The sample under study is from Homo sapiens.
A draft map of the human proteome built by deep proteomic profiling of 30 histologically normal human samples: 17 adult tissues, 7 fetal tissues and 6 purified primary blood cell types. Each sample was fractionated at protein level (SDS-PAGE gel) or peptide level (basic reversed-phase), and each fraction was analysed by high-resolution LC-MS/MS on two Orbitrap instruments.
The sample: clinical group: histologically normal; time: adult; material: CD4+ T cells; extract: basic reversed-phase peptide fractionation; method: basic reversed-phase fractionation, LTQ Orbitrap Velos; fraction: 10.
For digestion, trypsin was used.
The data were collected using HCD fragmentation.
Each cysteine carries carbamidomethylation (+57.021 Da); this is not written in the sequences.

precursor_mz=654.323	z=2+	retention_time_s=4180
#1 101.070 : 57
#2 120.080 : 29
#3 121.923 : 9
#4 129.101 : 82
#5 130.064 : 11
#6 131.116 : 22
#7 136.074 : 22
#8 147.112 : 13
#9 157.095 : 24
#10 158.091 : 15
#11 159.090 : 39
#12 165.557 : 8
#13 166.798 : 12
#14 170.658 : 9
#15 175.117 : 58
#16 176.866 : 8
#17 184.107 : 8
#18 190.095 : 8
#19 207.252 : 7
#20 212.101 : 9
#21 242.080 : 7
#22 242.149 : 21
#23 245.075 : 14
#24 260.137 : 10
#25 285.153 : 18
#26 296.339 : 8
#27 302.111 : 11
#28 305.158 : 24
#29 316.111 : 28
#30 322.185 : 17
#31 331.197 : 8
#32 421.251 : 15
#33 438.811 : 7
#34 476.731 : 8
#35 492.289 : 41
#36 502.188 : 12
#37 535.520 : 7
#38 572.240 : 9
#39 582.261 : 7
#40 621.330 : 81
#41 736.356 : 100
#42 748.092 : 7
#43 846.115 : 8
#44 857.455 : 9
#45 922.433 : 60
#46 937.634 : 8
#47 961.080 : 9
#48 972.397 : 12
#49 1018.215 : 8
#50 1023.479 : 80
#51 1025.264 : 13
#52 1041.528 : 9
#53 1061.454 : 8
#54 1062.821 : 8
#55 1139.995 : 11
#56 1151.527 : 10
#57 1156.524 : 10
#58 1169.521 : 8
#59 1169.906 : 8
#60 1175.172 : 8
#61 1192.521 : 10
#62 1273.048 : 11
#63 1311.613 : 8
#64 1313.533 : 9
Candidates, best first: {"[Carbamyl]-LQTWDEAVFR": "99%"}
Mods: carbamylation on the N-terminus; Molecular formula: C59H86N16O18; Share of listed intensity explained: 66%; Protein: Antiviral innate immune response receptor RIG-I (RIGI, O95786); Location: 768-777; Species: Homo sapiens; Observed mass: 1306.631 Da; Order taken from the database: none
Annotated peaks: y1 175.117, y2 322.185, y3 421.251, y4 492.289, y5 621.330, y6 736.356, y7 922.433, y8 1023.479, y9 1151.527, b1 157.095, b2 285.153, y1-NH3 158.091, y2-NH3 305.158, a1 129.101, internal DE 245.075, internal WD 302.111, internal DEA 316.111, internal WDEA 502.188, Q immonium 101.070, F immonium 120.080, W immonium 159.090